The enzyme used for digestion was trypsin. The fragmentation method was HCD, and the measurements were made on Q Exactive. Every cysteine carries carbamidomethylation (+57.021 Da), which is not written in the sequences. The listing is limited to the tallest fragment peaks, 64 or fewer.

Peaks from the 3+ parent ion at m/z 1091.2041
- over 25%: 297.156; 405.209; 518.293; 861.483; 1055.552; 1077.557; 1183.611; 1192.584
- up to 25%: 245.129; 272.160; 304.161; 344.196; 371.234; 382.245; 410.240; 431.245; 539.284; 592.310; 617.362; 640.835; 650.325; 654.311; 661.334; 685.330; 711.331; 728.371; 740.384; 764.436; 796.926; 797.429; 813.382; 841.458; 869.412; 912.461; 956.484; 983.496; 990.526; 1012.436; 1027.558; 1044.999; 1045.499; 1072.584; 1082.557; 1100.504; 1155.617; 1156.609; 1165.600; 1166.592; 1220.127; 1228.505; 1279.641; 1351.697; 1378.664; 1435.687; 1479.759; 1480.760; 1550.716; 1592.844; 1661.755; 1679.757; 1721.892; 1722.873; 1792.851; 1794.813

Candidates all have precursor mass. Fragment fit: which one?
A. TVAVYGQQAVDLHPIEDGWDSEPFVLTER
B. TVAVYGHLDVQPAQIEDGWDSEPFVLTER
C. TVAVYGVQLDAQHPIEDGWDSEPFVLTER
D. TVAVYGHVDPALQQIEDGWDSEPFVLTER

Which one? B, TVAVYGHLDVQPAQIEDGWDSEPFVLTER. Matching b and y ions: 23 for A, 31 for B, 23 for C and 25 for D.

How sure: near certain
Assigned peaks:
- 304.161: y2 +ER
- 405.209: y3 +T
- 518.293: y4 +L
- 617.362: y5 +V
- 764.436: y6 +F
- 861.483: y7 +P
- 431.245: y7++
- 990.526: y8 +E
- 1077.557: y9 +S
- 539.284: y9++
- 1192.584: y10 +D
- 1378.664: y11 +W
- 1435.687: y12 +G
- 1550.716: y13 +D
- 1679.757: y14 +E
- 1792.851: y15 +I
- 1044.999: y18++ +PAQ
- 272.160: b3 +TVA
- 728.371: b7
- 841.458: b8 +L
- 956.484: b9 +D
- 1055.552: b10 +V
- 1183.611: b11 +Q
- 592.310: b11++
- 640.835: b12++ +P
- 1351.697: b13 +A
- 1479.759: b14 +Q
- 740.384: b14++
- 1592.844: b15 +I
- 796.926: b15++
- 1721.892: b16 +E
- 1661.755: y14-H2O
- 1100.504: y19-NH3++
- 1165.600: b11-H2O
- 1166.592: b11-NH3
- 1027.558: a10
- 1155.617: a11
- 245.129: int PF
- 297.156: int QPA
- 344.196: int PFV
- 410.240: int PAQI
- 654.311: int PAQIED
- 797.429: b15++ iso1
- 1045.499: y18++ iso1
- 1480.760: b14 iso1